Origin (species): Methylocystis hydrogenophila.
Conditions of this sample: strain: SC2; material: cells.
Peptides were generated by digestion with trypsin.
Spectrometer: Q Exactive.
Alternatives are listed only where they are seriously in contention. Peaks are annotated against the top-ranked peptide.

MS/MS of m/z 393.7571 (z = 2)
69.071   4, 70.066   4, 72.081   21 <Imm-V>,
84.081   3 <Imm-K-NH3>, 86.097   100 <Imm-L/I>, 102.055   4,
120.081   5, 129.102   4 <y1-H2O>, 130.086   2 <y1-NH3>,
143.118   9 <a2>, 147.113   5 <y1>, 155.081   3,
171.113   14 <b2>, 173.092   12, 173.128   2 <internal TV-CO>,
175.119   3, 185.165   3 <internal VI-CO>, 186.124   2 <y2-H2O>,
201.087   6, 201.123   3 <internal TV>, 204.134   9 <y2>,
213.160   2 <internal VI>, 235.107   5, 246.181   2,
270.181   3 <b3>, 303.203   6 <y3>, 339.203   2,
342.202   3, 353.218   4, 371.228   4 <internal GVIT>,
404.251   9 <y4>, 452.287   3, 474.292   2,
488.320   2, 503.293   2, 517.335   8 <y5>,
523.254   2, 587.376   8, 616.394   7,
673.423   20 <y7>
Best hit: IGVITVGK (confidence 99%)
Calculated monoisotopic mass: 785.5011 Da
Mass error: -1.8 ppm
Cleavages seen: 7 of 7
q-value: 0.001
Residues the ladder does not order: none